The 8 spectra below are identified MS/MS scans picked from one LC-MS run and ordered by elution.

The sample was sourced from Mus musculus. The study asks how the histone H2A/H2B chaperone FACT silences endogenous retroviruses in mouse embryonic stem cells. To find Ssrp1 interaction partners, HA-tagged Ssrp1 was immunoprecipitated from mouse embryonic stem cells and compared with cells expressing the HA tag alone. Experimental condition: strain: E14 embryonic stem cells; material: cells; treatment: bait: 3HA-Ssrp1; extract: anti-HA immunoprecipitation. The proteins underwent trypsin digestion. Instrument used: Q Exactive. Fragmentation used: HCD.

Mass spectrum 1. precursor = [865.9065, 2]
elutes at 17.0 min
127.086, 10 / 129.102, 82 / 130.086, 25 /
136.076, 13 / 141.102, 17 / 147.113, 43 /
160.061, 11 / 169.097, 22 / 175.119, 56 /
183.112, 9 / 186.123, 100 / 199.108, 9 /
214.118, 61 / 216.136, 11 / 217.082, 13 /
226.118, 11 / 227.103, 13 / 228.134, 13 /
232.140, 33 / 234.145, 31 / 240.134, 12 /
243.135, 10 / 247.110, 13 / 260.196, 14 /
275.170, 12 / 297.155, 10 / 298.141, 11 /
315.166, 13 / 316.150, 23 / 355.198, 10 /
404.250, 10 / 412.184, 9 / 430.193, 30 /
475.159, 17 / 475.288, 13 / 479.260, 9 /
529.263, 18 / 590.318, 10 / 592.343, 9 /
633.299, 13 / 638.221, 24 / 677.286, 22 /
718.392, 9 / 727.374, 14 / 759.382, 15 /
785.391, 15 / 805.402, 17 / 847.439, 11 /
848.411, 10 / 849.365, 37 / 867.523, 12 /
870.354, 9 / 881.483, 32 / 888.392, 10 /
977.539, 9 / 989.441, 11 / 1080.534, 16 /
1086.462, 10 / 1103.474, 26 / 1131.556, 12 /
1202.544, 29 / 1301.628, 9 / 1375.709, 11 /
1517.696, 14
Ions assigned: 186.12 a2, 129.10 y1-H2O, 214.12 b2, 147.11 y1, 234.15 y2, 430.19 b4, 1202.54 y11, 1103.47 y10, 130.09 y1-NH3, 316.15 VTD internal, 529.26 b5, 1517.70 y14, 727.37 y7, 475.29 y5, 217.08 TD internal, 315.17 b3, 989.44 y9, 298.14 b3-NH3, 216.14 y2-H2O, 297.16 b3-H2O, 888.39 y8, 590.32 y6, 1086.46 y10-NH3, 404.25 y4, 412.18 b4-H2O, 1301.63 y12
Interpretation: NVTDVVNTC[+58.0055]HDAGISK
Probability correct: 0.90
Lower-ranked matches: none
Source protein: RNA-splicing ligase RtcB homolog (Rtcb, Q99LF4) | Protein positions: 477-492 | Measured neutral mass: 1729.798 Da

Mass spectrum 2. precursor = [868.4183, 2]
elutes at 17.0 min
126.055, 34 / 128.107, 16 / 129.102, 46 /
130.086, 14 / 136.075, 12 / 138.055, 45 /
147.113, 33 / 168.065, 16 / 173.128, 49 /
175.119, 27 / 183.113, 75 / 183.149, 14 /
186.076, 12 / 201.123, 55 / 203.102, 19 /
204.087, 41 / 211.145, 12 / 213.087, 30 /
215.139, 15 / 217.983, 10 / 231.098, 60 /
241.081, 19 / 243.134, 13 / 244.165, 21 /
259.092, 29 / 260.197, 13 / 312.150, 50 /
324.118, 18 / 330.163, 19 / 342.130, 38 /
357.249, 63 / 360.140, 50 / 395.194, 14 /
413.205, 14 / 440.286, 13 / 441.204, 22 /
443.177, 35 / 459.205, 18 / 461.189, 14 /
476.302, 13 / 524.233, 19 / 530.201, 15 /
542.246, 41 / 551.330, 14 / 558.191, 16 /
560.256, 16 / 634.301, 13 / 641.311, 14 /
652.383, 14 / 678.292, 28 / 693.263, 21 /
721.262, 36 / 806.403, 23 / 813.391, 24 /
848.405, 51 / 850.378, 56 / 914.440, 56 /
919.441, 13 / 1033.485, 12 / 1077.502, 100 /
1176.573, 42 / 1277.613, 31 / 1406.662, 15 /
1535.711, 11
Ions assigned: 1077.50 y9, 183.11 b2-H2O, 357.25 y3, 231.10 TE internal, 914.44 y8, 201.12 b2, 360.14 TEE internal, 173.13 a2, 129.10 y1-H2O, 1176.57 y10, 542.25 b5-H2O, 342.13 TEE-H2O internal, 147.11 y1, 1277.61 y11, 213.09 TE-H2O internal, 259.09 EE internal, 813.39 y7, 203.10 TE-CO internal, 330.16 b3, 241.08 EE-H2O internal, 459.21 b4, 560.26 b5, 1406.66 y12, 461.19 TEET internal, 183.15 PL-CO internal, 641.31 b6-H2O, 551.33 y5, 652.38 y6, 130.09 y1-NH3, 260.20 y2, 476.30 y4-H2O, 211.15 PL internal, 136.08 imm(Y), 1535.71 y13
Interpretation: VTEETVYTC[+58.0055]TGHPLK
Probability correct: 0.90
Lower-ranked matches: none
Source protein: Replication factor C subunit 5 (Rfc5, Q9D0F6) | Protein positions: 229-243 | Measured neutral mass: 1734.822 Da

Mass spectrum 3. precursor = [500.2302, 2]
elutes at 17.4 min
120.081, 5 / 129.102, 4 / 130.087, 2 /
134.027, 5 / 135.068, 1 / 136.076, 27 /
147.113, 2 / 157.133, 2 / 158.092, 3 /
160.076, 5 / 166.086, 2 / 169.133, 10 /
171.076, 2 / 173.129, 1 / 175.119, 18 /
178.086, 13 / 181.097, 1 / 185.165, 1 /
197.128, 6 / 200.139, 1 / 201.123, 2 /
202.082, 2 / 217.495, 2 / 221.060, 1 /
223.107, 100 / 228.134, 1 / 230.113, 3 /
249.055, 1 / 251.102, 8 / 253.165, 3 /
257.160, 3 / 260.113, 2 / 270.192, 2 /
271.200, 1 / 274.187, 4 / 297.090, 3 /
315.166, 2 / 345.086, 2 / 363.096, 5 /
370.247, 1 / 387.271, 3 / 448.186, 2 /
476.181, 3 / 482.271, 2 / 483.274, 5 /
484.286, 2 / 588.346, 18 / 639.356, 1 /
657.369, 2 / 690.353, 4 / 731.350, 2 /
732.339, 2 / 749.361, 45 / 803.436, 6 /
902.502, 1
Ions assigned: 223.11 a2, 749.36 y6, 136.08 imm(Y), 175.12 y1, 588.35 y5, 251.10 b2, 363.10 C[+58.0055]SN internal, 274.19 y2, 476.18 C[+58.0055]SNL internal, 387.27 y3, 158.09 y1-NH3, 257.16 y2-NH3, 202.08 SN internal, 732.34 y6-NH3, 315.17 SNL internal, 731.35 y6-H2O, 484.29 y4-NH3, 345.09 C[+58.0055]SN-H2O internal, 200.14 NL-CO internal, 249.06 C[+58.0055]S internal, 228.13 NL internal, 221.06 C[+58.0055]S-CO internal, 370.25 y3-NH3
Interpretation: SYC[+58.0055]SNLVR
Probability correct: 0.90
Lower-ranked matches: none
Measured neutral mass: 998.446 Da

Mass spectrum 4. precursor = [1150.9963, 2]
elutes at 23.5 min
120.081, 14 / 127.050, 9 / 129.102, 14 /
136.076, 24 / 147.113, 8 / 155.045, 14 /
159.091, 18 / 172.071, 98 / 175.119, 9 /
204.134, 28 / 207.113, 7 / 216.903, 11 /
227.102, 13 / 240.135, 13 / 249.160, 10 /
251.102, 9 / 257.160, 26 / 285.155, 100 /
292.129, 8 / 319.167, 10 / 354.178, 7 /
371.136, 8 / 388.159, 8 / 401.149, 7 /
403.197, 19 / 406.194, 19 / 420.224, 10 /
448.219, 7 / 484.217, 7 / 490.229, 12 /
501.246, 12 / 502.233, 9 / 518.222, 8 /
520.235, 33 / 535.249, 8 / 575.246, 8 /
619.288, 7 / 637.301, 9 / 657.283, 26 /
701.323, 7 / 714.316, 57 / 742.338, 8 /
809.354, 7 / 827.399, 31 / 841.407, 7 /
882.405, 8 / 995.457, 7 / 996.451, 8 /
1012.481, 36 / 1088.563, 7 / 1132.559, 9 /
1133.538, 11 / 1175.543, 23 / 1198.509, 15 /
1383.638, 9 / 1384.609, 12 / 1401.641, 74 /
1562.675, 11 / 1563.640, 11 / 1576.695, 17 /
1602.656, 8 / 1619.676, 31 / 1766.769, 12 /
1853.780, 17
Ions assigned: 285.16 b3, 172.07 b2, 1401.64 y13, 714.32 y7, 1012.48 y10, 520.24 y5, 827.40 y8, 1619.68 y15, 204.13 y2, 257.16 a3, 136.08 imm(Y), 1175.54 y11, 406.19 y4, 1853.78 y17, 120.08 imm(F), 155.05 b2-NH3, 129.10 y1-H2O, 227.10 PE internal, 1384.61 y13-NH3, 420.22 a4, 251.10 YS internal, 1383.64 y13-H2O, 147.11 y1, 292.13 SFG internal, 1602.66 y15-NH3, 535.25 b5, 518.22 b5-NH3, 575.25 PEYGQ internal, 995.46 y10-NH3, 448.22 b4, 701.32 y13(2+)
Interpretation: GNLYSFGC[+58.0055]PEYGQLGHNSDGK
Probability correct: 0.90
Lower-ranked matches: none
Source protein: Protein RCC2 (Rcc2, Q8BK67) | Protein positions: 271-291 | Measured neutral mass: 2299.978 Da

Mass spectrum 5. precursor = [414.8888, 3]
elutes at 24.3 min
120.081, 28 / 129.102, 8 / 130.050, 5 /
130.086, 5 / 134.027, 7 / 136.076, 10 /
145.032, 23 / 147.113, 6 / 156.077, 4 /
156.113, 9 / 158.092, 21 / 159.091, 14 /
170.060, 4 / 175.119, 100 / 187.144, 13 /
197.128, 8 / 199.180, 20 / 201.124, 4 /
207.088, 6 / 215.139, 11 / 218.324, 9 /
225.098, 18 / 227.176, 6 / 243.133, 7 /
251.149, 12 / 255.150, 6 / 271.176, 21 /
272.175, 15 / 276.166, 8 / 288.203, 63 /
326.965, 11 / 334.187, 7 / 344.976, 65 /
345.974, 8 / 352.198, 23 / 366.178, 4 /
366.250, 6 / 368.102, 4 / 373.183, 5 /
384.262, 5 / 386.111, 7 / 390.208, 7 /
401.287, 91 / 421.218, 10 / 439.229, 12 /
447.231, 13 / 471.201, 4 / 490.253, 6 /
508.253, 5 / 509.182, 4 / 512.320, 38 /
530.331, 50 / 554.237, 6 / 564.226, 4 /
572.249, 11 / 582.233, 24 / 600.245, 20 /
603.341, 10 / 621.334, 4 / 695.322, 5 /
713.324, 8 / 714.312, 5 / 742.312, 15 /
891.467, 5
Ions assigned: 175.12 y1, 401.29 y3, 288.20 y2, 530.33 y4, 512.32 y4-H2O, 582.23 b5-H2O, 352.20 b3, 271.18 y2-NH3, 158.09 y1-NH3, 600.25 b5, 199.18 LL-CO internal, 225.10 HS internal, 187.14 a2, 439.23 b4, 251.15 LH internal, 215.14 b2, 572.25 a5, 421.22 b4-H2O, 713.32 b6, 197.13 b2-H2O, 334.19 b3-H2O, 243.13 LE internal, 386.11 HSC[+58.0055] internal, 207.09 HS-H2O internal, 227.18 LL internal, 384.26 y3-NH3, 891.47 y7, 695.32 b6-H2O, 368.10 HSC[+58.0055]-H2O internal
Interpretation: TLHSC[+58.0055]LELLR
Probability correct: 0.90
Lower-ranked matches: none
Source protein: Double-strand break repair protein MRE11 (Mre11, Q61216) | Protein positions: 71-80 | Measured neutral mass: 1241.645 Da

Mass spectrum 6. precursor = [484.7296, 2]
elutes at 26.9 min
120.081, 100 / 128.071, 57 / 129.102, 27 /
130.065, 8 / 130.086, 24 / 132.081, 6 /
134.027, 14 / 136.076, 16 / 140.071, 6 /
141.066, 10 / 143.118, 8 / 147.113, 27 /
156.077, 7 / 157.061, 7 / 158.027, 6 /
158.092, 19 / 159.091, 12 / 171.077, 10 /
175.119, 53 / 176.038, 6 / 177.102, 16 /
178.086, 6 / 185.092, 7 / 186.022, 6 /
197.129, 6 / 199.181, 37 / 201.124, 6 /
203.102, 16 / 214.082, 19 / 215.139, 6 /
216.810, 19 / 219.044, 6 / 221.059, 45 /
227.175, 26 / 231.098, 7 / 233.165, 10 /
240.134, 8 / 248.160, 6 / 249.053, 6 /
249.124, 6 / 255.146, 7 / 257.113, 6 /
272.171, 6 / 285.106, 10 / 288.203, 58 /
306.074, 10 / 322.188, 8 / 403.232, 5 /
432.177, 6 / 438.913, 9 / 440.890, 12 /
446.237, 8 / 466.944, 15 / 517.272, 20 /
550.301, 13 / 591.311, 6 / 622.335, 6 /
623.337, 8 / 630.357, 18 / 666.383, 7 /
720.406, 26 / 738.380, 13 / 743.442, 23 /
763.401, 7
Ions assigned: 120.08 imm(F), 288.20 y2, 175.12 y1, 221.06 a2, 720.41 y6, 158.09 y1-NH3, 550.30 y4, 306.07 b3, 249.05 b2, 403.23 y3
Interpretation: SC[+58.0055]GLFDLR
Probability correct: 0.90
Lower-ranked matches: none
Measured neutral mass: 967.445 Da

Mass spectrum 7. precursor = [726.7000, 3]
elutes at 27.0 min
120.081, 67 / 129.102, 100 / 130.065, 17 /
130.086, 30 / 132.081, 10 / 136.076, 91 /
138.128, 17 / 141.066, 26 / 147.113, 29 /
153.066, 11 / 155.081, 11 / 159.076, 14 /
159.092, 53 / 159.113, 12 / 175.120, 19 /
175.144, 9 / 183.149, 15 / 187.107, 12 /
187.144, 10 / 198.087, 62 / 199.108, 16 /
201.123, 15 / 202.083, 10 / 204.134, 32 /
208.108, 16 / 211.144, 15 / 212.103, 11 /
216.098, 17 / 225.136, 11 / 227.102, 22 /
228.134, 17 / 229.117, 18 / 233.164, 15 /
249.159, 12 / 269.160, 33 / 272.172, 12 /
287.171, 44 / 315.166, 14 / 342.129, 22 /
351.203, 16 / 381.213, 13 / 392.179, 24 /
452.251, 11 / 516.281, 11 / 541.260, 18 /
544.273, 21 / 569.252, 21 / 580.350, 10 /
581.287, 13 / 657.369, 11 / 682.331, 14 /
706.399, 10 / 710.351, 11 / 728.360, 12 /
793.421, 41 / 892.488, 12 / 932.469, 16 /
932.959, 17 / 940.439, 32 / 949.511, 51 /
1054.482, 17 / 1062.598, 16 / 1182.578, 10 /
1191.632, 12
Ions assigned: 129.10 y1-H2O, 120.08 imm(F), 198.09 b3-H2O, 287.17 a4, 940.44 y8, 204.13 y2, 130.09 y1-NH3, 147.11 y1, 141.07 b2-H2O, 342.13 PED internal, 569.25 PEDGGL internal, 541.26 b6, 216.10 b3, 1054.48 y9, 228.13 GGL internal, 351.20 y3, 159.08 b2, 315.17 b4, 581.29 y5, 187.11 y2-NH3, 452.25 y4, 1182.58 y10
Interpretation: GTGVPEDGGLIKNPFDETFGK
Probability correct: 0.98
Lower-ranked matches: none
PTMs: none | Monoisotopic mass: 2177.0641 Da | Matched intensity: 44% | Source protein: Inner nuclear membrane protein Man1 (Lemd3, Q9WU40) | Protein positions: 508-528 | Measured neutral mass: 2177.078 Da

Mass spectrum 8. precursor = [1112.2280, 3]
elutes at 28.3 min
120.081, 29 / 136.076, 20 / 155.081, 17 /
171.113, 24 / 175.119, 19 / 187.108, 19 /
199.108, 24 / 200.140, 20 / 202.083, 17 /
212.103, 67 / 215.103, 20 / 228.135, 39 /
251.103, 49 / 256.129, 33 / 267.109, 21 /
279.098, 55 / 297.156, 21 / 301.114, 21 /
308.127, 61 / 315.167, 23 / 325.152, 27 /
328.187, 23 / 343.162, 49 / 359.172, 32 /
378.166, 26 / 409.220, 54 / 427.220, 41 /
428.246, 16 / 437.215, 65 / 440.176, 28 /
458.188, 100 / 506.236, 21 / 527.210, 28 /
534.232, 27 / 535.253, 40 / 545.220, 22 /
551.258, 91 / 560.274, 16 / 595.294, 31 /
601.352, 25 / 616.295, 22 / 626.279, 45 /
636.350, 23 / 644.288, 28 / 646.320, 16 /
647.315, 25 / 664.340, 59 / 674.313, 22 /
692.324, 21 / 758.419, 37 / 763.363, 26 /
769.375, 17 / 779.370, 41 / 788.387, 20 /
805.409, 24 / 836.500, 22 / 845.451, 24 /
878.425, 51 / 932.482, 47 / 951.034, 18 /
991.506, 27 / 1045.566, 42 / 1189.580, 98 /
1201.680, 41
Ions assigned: 458.19 DVEN internal, 1189.58 y10, 308.13 y2, 279.10 b2, 343.16 VEN internal, 251.10 a2, 427.22 PTLD internal, 535.25 y4, 256.13 PGT internal, 595.29 y10(2+), 325.15 VEN-H2O internal, 763.36 y6, 378.17 b3, 805.41 b7, 328.19 LDV internal, 315.17 NSL internal, 545.22 PGTSDS internal, 674.31 b6-H2O, 297.16 NSL-H2O internal, 692.32 b6, 788.39 b7-NH3, 136.08 imm(Y)
Interpretation: DYVNSLLVQGGVGSLPGTSDSVPTLDVENIC[+58.0055]K
Probability correct: 0.90
Lower-ranked matches: none
Source protein: Lamina-associated polypeptide 2, isoforms alpha/zeta (Tmpo, Q61033) | Protein positions: 377-408 | Measured neutral mass: 3333.662 Da